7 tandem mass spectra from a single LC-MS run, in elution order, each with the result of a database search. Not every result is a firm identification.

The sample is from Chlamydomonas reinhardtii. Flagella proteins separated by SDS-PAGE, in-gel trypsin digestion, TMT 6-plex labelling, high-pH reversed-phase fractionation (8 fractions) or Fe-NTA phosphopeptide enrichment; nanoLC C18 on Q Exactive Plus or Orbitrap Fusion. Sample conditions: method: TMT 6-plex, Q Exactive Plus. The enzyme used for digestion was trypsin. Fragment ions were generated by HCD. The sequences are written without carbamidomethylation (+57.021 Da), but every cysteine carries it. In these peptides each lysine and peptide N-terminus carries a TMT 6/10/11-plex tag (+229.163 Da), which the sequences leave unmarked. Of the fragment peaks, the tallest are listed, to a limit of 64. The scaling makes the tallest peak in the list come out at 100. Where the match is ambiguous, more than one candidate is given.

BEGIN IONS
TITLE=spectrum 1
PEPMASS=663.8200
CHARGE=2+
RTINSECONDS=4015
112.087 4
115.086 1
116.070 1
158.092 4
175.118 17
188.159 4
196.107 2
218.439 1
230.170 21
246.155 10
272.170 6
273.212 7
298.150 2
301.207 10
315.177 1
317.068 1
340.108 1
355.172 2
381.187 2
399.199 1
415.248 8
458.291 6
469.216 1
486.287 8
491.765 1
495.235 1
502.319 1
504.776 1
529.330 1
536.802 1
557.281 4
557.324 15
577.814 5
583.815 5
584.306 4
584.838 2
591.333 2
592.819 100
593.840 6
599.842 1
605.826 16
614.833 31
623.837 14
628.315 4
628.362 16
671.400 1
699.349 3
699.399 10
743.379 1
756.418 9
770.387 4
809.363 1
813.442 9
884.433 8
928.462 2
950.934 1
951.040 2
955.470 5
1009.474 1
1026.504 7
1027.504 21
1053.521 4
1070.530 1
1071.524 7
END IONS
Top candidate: ANAAAAGGTS(ph)AR [55%]; else ANAAAAGGT(ph)SAR [40%]
The site of the modification is ambiguous.
Species: Chlamydomonas reinhardtii
Neutral mass: 1325.625 Da
Peak assignments (best match):
| m/z | ion |
|---|---|
| 112.087 | imm R-NH3 |
| 158.092 | y1-NH3 |
| 175.118 | y1 |
| 230.170 | intact tag |
| 246.155 | y2 |
| 273.212 | a1 |
| 301.207 | b1 |
| 315.177 | y3-H3PO4 |
| 415.248 | b2 |
| 458.291 | a3 |
| 486.287 | b3 |
| 529.330 | a4 |
| 557.324 | b4 |
| 614.833 | precursor-H3PO4^2 |
| 628.362 | b5 |
| 671.400 | a6 |
| 699.399 | b6 |
| 743.379 | y9-H3PO4 |
| 756.418 | b7 |
| 813.442 | b8 |
| 928.462 | y11-H3PO4 |

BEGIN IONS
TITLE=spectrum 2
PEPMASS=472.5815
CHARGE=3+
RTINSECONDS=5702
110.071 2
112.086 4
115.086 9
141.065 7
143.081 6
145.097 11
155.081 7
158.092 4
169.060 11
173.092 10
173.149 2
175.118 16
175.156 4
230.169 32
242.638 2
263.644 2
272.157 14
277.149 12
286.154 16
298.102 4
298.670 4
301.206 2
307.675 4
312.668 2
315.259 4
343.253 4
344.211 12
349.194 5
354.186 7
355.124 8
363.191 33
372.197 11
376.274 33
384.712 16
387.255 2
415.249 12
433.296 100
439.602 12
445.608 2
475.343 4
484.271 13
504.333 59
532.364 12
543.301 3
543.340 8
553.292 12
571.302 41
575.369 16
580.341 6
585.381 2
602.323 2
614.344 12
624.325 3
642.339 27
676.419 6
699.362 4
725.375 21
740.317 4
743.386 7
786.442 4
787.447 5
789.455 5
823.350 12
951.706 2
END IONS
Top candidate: NAS(ph)SATAAGK [95%]; else NASS(ph)ATAAGK [5%]
The site of the modification is ambiguous.
Chemical formula: C50[13C]8H101N14[15N]2O22P
Intensity explained: 57%
Bonds covered: 7 of 9
Species: Chlamydomonas reinhardtii
Neutral mass: 1414.723 Da
Peak assignments (best match):
| m/z | ion |
|---|---|
| 115.086 | internal AA-CO |
| 143.081 | internal AA |
| 145.097 | internal AT-CO |
| 155.081 | internal AT-H2O |
| 173.092 | internal AT |
| 230.169 | intact tag |
| 344.211 | b1 |
| 376.274 | y1 |
| 387.255 | a2 |
| 415.249 | b2 |
| 433.296 | y2 |
| 484.271 | b3-H3PO4 |
| 504.333 | y3 |
| 571.302 | b4-H3PO4 |
| 575.369 | y4 |
| 642.339 | b5-H3PO4 |
| 676.419 | y5 |
| 740.317 | b5 |
| 743.386 | b6-H3PO4 |
| 823.350 | b6-H2O |

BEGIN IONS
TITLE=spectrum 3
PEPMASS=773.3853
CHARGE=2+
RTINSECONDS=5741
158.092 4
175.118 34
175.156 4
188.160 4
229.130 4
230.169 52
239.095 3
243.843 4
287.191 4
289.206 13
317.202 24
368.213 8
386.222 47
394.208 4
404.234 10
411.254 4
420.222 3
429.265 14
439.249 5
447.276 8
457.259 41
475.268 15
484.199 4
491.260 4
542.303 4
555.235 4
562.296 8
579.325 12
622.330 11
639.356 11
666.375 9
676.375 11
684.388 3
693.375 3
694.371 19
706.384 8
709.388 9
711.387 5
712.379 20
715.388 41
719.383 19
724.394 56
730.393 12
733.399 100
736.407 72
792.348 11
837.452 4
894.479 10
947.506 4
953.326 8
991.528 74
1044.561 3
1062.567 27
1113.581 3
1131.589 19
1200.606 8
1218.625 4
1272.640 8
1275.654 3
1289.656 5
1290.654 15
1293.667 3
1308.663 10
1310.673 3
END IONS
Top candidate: SS(ph)APGTPPPGAAAR [99%]
Chemical formula: C60[13C]4H106N18[15N]O23P
Intensity explained: 59%
Bonds covered: 9 of 13
Species: Chlamydomonas reinhardtii
Neutral mass: 1544.756 Da
Peak assignments:
| m/z | ion |
|---|---|
| 158.092 | y1-NH3 |
| 175.118 | y1 |
| 229.130 | y2-NH3 |
| 230.169 | intact tag |
| 289.206 | a1 |
| 317.202 | b1 |
| 386.222 | b2-H3PO4 |
| 394.208 | internal PPGAA |
| 420.222 | internal PPPGA |
| 457.259 | b3-H3PO4 |
| 484.199 | b2 |
| 491.260 | internal PPPGAA |
| 542.303 | y6 |
| 555.235 | b3 |
| 622.330 | y7-NH3 |
| 639.356 | y7 |
| 712.379 | b6-H3PO4 |
| 719.383 | y8-NH3 |
| 724.394 | precursor-H3PO4^2 |
| 736.407 | y8 |
| 792.348 | b6-H2O |
| 837.452 | y9 |
| 894.479 | y10 |
| 991.528 | y11 |
| 1044.561 | y12-H2O |
| 1062.567 | y12 |
| 1131.589 | b11-H3PO4 |

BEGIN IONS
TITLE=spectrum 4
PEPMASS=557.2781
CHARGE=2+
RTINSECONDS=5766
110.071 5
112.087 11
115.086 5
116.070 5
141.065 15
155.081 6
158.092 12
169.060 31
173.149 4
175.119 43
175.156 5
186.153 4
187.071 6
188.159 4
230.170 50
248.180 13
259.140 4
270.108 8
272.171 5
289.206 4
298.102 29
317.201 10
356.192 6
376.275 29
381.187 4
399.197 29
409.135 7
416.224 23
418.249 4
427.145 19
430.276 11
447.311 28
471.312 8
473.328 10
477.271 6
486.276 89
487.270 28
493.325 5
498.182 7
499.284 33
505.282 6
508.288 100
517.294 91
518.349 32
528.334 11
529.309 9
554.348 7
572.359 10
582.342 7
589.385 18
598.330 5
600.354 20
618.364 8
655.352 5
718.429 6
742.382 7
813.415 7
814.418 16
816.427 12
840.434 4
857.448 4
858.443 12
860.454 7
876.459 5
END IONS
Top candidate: STS(ph)IPGSR [98%]
Chemical formula: C40[13C]4H78N12[15N]O18P
Intensity explained: 34%
Bonds covered: 5 of 7
Species: Chlamydomonas reinhardtii
Neutral mass: 1112.542 Da
Peak assignments:
| m/z | ion |
|---|---|
| 112.087 | imm R-NH3 |
| 158.092 | y1-NH3 |
| 175.119 | y1 |
| 230.170 | intact tag |
| 289.206 | a1 |
| 317.201 | b1 |
| 399.197 | y4-NH3 |
| 416.224 | y4 |
| 418.249 | b2 |
| 487.270 | b3-H3PO4 |
| 508.288 | precursor-H3PO4^2 |
| 529.309 | y5 |
| 598.330 | y6-H3PO4 |
| 600.354 | b4-H3PO4 |

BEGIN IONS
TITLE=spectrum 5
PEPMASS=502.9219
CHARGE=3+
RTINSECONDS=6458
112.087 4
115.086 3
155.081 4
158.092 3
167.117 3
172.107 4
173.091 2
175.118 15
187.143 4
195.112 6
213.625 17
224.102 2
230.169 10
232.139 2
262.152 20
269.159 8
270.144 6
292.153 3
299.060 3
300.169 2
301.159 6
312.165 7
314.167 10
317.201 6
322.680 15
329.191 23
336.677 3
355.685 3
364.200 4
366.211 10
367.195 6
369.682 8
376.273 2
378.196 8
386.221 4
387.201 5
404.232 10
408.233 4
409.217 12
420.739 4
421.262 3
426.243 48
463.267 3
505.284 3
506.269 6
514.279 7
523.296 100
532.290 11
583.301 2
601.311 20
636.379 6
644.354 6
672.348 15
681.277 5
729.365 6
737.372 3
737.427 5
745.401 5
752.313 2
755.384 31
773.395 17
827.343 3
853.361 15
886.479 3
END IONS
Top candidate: SSQS(ph)ATLPPPGR [90%]; else SS(ph)QSATLPPPGR [5%]
The site of the modification is ambiguous.
Chemical formula: C58[13C]4H105N17[15N]O23P
Intensity explained: 69%
Bonds covered: 10 of 11
Species: Chlamydomonas reinhardtii
Neutral mass: 1505.744 Da
Peak assignments (best match):
| m/z | ion |
|---|---|
| 112.087 | imm R-NH3 |
| 155.081 | internal PG |
| 158.092 | y1-NH3 |
| 167.117 | internal PP-CO |
| 173.091 | internal AT |
| 175.118 | y1 |
| 195.112 | internal PP |
| 213.625 | y4^2 |
| 230.169 | intact tag |
| 232.139 | y2 |
| 262.152 | y5^2 |
| 312.165 | y3-NH3 |
| 317.201 | b1 |
| 329.191 | y3 |
| 386.221 | b2-H2O |
| 404.232 | b2 |
| 408.233 | y4-H2O |
| 409.217 | y4-NH3 |
| 426.243 | y4 |
| 506.269 | y5-NH3 |
| 514.279 | b3-H2O |
| 523.296 | y5 |
| 532.290 | b3 |
| 601.311 | b4-H3PO4 |
| 636.379 | y6 |
| 672.348 | b5-H3PO4 |
| 681.277 | b4-H2O |
| 737.427 | y7 |
| 752.313 | b5-H2O |
| 773.395 | b6-H3PO4 |
| 853.361 | b6-H2O |
| 886.479 | b7-H3PO4 |

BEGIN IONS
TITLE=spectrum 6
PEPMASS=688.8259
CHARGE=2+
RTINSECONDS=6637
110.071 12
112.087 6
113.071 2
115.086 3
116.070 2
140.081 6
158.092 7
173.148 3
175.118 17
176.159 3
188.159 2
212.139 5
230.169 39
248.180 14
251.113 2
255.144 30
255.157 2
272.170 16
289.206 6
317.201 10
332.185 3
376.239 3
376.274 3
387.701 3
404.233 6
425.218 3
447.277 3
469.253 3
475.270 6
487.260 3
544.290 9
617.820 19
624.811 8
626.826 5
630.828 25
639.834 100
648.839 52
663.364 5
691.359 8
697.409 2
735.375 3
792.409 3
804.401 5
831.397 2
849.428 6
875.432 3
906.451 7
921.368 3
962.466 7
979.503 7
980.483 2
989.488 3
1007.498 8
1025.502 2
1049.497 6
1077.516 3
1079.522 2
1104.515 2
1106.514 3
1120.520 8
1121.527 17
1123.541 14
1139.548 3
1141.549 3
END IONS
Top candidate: SSAS(ph)FTGGTPR [98%]
Chemical formula: C52[13C]4H91N15[15N]O22P
Intensity explained: 54%
Bonds covered: 7 of 10
Species: Chlamydomonas reinhardtii
Neutral mass: 1375.637 Da
Peak assignments:
| m/z | ion |
|---|---|
| 112.087 | imm R-NH3 |
| 158.092 | y1-NH3 |
| 175.118 | y1 |
| 230.169 | intact tag |
| 255.144 | y2-NH3 |
| 272.170 | y2 |
| 289.206 | a1 |
| 317.201 | b1 |
| 376.239 | a2 |
| 404.233 | b2 |
| 447.277 | a3 |
| 469.253 | y5-H2O |
| 475.270 | b3 |
| 487.260 | y5 |
| 544.290 | b4-H3PO4 |
| 639.834 | precursor-H3PO4^2 |
| 691.359 | b5-H3PO4 |
| 735.375 | y7 |
| 792.409 | b6-H3PO4 |
| 804.401 | y8-H3PO4 |
| 849.428 | b7-H3PO4 |
| 875.432 | y9-H3PO4 |
| 906.451 | b8-H3PO4 |
| 962.466 | y10-H3PO4 |
| 1007.498 | b9-H3PO4 |

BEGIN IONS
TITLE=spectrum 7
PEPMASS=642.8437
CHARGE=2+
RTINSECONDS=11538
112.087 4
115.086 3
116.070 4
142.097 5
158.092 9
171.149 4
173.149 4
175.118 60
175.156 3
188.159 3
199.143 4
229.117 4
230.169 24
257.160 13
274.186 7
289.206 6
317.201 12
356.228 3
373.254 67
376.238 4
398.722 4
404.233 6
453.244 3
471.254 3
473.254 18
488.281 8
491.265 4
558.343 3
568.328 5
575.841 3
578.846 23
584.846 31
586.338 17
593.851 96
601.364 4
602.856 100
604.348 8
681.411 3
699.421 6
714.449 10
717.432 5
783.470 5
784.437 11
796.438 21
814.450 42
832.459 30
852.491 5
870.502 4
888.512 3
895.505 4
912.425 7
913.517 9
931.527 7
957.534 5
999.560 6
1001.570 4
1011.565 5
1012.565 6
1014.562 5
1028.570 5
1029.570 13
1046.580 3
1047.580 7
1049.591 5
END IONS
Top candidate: SSS(ph)LLDVVR [99%]
Chemical formula: C49[13C]4H95N13[15N]O20P
Intensity explained: 56%
Bonds covered: 8 of 8
Species: Chlamydomonas reinhardtii
Neutral mass: 1283.673 Da
Peak assignments:
| m/z | ion |
|---|---|
| 112.087 | imm R-NH3 |
| 158.092 | y1-NH3 |
| 171.149 | internal VV-CO |
| 175.118 | y1 |
| 199.143 | internal VV |
| 229.117 | internal LD |
| 230.169 | intact tag |
| 257.160 | y2-NH3 |
| 274.186 | y2 |
| 289.206 | a1 |
| 317.201 | b1 |
| 356.228 | y3-NH3 |
| 373.254 | y3 |
| 376.238 | a2 |
| 404.233 | b2 |
| 471.254 | y4-NH3 |
| 473.254 | b3-H3PO4 |
| 488.281 | y4 |
| 586.338 | b4-H3PO4 |
| 593.851 | precursor-H3PO4^2 |
| 601.364 | y5 |
| 699.421 | b5-H3PO4 |
| 714.449 | y6 |
| 783.470 | y7-H3PO4 |
| 814.450 | b6-H3PO4 |
| 870.502 | y8-H3PO4 |
| 912.425 | b6 |
| 913.517 | b7-H3PO4 |